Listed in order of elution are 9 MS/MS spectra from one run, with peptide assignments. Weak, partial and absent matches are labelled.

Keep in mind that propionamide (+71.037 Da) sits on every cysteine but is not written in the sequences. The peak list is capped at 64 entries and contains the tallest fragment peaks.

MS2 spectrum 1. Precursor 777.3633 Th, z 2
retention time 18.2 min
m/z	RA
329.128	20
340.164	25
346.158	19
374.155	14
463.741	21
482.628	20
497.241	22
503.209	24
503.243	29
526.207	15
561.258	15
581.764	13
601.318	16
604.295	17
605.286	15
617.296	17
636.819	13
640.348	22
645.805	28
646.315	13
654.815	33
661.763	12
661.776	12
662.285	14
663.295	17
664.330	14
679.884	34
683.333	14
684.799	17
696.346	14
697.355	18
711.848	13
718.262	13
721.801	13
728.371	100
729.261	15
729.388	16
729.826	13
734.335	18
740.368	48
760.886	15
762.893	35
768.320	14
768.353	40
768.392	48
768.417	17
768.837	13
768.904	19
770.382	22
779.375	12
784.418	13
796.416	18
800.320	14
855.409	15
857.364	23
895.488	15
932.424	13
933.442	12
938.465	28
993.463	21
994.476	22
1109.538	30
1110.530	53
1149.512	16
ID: CAGAAGGGPGSGPPEAAR
Conf.: 90%
Elemental formula: C62H100N22O23S | Cleavages seen: 6 of 17 | Species: Homo sapiens
Annotation: 346.158 a4 | 374.155 b4 | 617.296 y15-H2O²⁺ | 640.348 y6 | 645.805 y16-H2O²⁺ | 646.315 y16-NH3²⁺ | 654.815 y16²⁺ | 697.355 y7 | 768.353 parent-H2O²⁺ | 768.837 parent-NH3²⁺ | 857.364 b11 | 938.465 y10 | 1109.538 y13

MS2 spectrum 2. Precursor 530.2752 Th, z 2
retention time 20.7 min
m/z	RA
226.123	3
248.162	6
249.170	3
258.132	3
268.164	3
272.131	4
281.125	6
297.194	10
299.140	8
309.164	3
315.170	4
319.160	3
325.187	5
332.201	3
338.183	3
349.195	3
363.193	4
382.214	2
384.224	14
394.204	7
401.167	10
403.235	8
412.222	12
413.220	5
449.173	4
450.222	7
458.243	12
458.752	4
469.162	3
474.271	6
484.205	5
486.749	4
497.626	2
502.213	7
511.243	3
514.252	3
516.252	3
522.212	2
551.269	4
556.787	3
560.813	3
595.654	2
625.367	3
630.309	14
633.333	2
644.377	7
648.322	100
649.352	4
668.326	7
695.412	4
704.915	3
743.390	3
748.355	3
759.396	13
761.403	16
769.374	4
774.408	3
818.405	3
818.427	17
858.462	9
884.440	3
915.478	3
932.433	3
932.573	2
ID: SGPGLPTSDTK
Conf.: 99%
Elemental formula: C44H74N12O18 | Cleavages seen: 9 of 10 | Species: Homo sapiens
Annotation: 248.162 y2 | 268.164 internal-PGL | 281.125 b4-H2O | 299.140 b4 | 325.187 internal-GPGL | 363.193 y3 | 384.224 a5 | 394.204 b5-H2O | 401.167 internal-PTSD | 412.222 b5 | 450.222 y4 | 458.243 y9²⁺ | 486.749 y10²⁺ | 502.213 internal-PTSDT | 551.269 y5 | 630.309 y6-H2O | 648.322 y6 | 743.390 y7-H2O | 761.403 y7 | 818.427 y8 | 915.478 y9

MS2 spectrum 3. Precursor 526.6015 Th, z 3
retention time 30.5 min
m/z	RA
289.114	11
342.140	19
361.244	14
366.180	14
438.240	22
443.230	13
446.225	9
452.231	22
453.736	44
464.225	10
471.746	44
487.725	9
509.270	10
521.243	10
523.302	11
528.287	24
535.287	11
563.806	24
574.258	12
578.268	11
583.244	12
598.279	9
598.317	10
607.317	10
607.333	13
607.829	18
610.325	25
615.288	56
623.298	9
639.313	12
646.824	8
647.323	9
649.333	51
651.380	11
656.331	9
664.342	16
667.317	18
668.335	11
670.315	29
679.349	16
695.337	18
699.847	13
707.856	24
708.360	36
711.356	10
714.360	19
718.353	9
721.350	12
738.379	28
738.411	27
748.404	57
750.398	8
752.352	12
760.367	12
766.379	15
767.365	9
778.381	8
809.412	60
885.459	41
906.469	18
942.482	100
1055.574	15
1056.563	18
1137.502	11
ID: YSNSALGHVNCTIK
Conf.: 99%
Elemental formula: C67H108N20O22S | Cleavages seen: 11 of 13 | Species: Homo sapiens
Annotation: 289.114 internal-SNS | 361.244 y3 | 443.230 y7²⁺ | 471.746 y8²⁺ | 528.287 y9²⁺ | 535.287 y4 | 563.806 y10²⁺ | 598.317 y11-H2O²⁺ | 607.317 y11²⁺ | 649.333 y5 | 664.342 y12²⁺ | 707.856 y13²⁺ | 708.360 y13²⁺ 13C | 748.404 y6 | 885.459 y7 | 942.482 y8 | 1055.574 y9

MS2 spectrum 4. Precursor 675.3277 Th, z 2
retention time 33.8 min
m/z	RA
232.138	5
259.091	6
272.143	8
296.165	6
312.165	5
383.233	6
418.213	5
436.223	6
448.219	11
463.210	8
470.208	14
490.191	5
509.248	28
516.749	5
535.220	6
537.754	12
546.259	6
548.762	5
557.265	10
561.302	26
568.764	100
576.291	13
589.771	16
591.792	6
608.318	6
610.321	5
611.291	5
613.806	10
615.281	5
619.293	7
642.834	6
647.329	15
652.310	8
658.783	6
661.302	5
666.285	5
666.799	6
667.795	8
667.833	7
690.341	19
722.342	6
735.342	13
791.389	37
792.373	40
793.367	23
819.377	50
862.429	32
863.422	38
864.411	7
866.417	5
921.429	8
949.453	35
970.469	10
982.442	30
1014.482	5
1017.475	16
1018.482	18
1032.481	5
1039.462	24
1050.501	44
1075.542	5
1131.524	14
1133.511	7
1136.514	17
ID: AFGGPGAGCISEGR
Conf.: 90%
Elemental formula: C56H88N18O19S | Cleavages seen: 8 of 13 | Species: Homo sapiens
Annotation: 232.138 y2 | 448.219 y4 | 509.248 y10²⁺ | 537.754 y11²⁺ | 557.265 y12-H2O²⁺ | 561.302 y5 | 615.281 b8 | 666.799 parent-NH3²⁺ | 735.342 y6 | 792.373 y7 | 1017.475 y10 | 1018.482 y10 13C | 1131.524 y12

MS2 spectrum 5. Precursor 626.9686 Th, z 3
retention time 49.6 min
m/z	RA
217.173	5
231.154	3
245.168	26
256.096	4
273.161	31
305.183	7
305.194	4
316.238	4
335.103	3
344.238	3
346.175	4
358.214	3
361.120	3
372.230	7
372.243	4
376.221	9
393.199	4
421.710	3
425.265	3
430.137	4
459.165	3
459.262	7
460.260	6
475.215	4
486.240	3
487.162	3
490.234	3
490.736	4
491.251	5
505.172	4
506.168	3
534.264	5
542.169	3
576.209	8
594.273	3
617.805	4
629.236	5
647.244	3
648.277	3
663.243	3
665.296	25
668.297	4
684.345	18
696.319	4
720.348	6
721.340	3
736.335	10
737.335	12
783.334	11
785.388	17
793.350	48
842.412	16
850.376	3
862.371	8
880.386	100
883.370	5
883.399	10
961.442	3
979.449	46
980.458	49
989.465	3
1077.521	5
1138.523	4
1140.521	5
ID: LSLCGEESFGTGSDHIR
Conf.: 99%
Elemental formula: C78H123N23O29S | Cleavages seen: 8 of 16 | Species: Homo sapiens
Annotation: 393.199 y7²⁺ | 421.710 y8²⁺ | 425.265 y3 | 486.240 y9-H2O²⁺ | 594.273 y11-H2O²⁺ | 684.345 y6 | 696.319 y13²⁺ | 783.334 y14²⁺ | 785.388 y7 | 842.412 y8 | 883.399 y16²⁺ | 989.465 y9

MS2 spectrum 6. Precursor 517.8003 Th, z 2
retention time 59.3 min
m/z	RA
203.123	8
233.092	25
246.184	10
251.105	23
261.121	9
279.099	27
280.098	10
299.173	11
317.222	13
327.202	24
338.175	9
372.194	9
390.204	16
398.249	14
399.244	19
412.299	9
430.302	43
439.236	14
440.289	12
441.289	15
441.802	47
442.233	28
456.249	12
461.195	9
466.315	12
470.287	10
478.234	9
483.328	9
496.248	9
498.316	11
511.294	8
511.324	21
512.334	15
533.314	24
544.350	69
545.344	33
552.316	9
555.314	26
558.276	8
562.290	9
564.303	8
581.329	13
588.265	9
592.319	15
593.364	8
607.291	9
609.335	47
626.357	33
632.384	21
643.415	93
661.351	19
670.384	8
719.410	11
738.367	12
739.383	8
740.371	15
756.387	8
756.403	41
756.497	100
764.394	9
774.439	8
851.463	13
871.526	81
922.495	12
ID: YDLVNLAVK
Conf.: 99%
Elemental formula: C48H79N11O14 | Cleavages seen: 7 of 8 | Species: Homo sapiens
Annotation: 246.184 y2 | 251.105 a2 | 279.099 b2 | 299.173 internal-NLA | 317.222 y3 | 327.202 internal-LVN | 430.302 y4 | 440.289 internal-LVNL | 442.233 internal-DLVN | 544.350 y5 | 588.265 b5-NH3 | 643.415 y6 | 756.497 y7 | 871.526 y8

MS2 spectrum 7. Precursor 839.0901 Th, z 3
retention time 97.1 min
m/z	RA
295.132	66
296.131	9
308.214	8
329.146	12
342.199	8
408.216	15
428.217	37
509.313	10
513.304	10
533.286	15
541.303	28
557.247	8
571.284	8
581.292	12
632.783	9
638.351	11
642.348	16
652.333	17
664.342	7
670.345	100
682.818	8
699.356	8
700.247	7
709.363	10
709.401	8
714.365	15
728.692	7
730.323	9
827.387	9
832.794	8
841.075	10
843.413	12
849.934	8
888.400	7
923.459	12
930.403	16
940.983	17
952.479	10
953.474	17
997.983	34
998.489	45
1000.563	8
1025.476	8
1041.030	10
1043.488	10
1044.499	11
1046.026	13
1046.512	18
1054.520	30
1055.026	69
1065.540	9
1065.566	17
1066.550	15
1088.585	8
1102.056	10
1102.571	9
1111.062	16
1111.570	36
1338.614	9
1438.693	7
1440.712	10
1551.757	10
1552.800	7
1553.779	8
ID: AAGEVLEPANLLAEEKDEDLLFE
Conf.: 90%
Elemental formula: C111H175N25O41 | Cleavages seen: 9 of 22 | Species: Homo sapiens
Annotation: 295.132 y2 | 329.146 b4 | 408.216 y3 | 428.217 b5 | 509.313 internal-PANLL | 513.304 a6 | 541.303 b6 | 642.348 a7 | 652.333 b7-H2O | 670.345 b7 | 923.459 y16²⁺ | 952.479 b10 | 997.983 b19²⁺ | 998.489 b19²⁺ 13C | 1046.026 b20-NH3²⁺ | 1054.520 b20²⁺ | 1055.026 b20²⁺ 13C | 1065.566 b11 | 1102.056 b21-H2O²⁺ | 1102.571 b21-NH3²⁺ | 1111.062 b21²⁺ | 1111.570 b21²⁺ 13C

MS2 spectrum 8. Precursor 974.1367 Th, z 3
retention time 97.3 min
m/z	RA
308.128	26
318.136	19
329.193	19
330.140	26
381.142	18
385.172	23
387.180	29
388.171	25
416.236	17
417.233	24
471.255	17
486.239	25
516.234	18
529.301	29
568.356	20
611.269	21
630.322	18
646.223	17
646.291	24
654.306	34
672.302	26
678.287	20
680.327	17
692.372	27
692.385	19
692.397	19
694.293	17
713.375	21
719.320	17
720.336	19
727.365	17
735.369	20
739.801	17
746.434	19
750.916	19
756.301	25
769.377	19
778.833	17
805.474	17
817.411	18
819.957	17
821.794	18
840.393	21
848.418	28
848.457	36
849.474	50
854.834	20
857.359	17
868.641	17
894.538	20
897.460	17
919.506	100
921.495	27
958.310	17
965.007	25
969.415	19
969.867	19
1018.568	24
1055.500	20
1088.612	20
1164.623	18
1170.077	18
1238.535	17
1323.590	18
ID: EALEAESAWCYLYGTGSVAGVYLPGSR
Conf.: 60%
Annotation: 529.301 y5 | 692.372 y6 | 848.457 y8 | 919.506 y9 | 969.415 b9-H2O | 1018.568 y10

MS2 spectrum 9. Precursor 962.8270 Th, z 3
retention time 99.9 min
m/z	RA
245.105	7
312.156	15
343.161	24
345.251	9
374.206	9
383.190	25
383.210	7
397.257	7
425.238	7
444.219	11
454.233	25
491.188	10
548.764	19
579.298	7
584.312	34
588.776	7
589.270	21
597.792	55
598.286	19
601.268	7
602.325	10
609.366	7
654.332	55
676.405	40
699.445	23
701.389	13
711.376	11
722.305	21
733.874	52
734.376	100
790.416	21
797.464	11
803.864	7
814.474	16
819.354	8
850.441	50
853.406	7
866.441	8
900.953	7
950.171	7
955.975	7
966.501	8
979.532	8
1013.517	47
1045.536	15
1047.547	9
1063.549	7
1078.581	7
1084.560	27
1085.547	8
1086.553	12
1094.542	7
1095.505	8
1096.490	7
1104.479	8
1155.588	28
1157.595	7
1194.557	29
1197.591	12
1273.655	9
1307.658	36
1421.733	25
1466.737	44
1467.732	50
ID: NEVTYDPYLVLIPDVAAYCPAYVVK
Conf.: 99%
Elemental formula: C136H204N28O39S | Cleavages seen: 11 of 24 | Species: Homo sapiens
Annotation: 312.156 internal-PDV | 343.161 b3 | 345.251 y3 | 374.206 internal-PYL | 425.238 internal-IPDV | 454.233 internal-PDVAA | 589.270 b5-H2O | 676.405 y6 | 699.445 internal-PYLVLI | 722.305 b6 | 733.874 y13²⁺ | 790.416 y14²⁺ | 819.354 b7 | 1013.517 y8 | 1084.560 y9 | 1095.505 b9 | 1155.588 y10 | 1307.658 b11 | 1466.737 y13 | 1467.732 y13 13C

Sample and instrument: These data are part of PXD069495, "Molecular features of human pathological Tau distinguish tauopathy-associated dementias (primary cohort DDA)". Sample: Homo sapiens. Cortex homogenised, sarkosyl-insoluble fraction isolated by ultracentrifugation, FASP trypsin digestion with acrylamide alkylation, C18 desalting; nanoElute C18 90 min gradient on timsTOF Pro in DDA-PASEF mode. Recorded for this sample: material: cerebral cortex; clinical group: Alzheimer disease; extract: sarkosyl-insoluble fraction. The peptides result from digestion with trypsin. For these measurements the instrument was timsTOF Pro.